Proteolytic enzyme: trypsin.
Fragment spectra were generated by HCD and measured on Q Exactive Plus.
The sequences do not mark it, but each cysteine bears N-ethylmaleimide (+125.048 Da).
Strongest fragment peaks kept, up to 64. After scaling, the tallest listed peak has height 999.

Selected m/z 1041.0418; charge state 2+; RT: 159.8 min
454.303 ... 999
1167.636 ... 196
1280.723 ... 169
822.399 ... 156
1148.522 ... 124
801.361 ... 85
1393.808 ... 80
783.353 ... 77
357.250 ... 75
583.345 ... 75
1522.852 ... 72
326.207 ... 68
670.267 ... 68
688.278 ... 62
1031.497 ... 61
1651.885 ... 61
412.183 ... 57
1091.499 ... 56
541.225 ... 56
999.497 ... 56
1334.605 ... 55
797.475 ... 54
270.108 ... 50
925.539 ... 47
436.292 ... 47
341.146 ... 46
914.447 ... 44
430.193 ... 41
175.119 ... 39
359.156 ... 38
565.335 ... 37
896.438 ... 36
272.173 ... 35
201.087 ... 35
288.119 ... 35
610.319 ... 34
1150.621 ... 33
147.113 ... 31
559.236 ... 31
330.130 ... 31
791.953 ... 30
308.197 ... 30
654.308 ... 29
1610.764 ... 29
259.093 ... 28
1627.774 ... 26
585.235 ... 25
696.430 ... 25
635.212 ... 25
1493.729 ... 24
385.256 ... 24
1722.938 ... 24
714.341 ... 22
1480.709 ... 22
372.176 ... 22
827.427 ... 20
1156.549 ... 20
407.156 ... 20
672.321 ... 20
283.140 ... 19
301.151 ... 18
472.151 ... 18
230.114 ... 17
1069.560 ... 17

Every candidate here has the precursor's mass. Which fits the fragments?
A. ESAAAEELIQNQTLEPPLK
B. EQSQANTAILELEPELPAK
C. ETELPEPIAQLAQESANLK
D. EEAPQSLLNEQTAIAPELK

Option A: ESAAAEELIQNQTLEPPLK.

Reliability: 0.99
Explained peaks:
147.113 → y1+
201.087 → int. AE
230.114 → int. QT
259.093 → int. EE
270.108 → b3-H2O+
288.119 → b3+
301.151 → int. SAAA
308.197 → int. PPL
330.130 → int. AEE
341.146 → b4-H2O+
357.250 → y3+
359.156 → b4+
372.176 → int. EEL
412.183 → b5-H2O+
430.193 → b5+
436.292 → y4-H2O+
454.303 → y4+
541.225 → b6-H2O+
559.236 → b6+
565.335 → y5-H2O+
583.345 → y5+
670.267 → b7-H2O+
688.278 → b7+
696.430 → y6+
783.353 → b8-H2O+
797.475 → y7+
801.361 → b8+
896.438 → b9-H2O+
914.447 → b9+
925.539 → y8+
1150.621 → y10-NH3+
1156.549 → b11+
1167.636 → y10+
1280.723 → y11+
1393.808 → y12+
1522.852 → y13+
1610.764 → b15-NH3+
1627.774 → b15+
1651.885 → y14+
1722.938 → y15+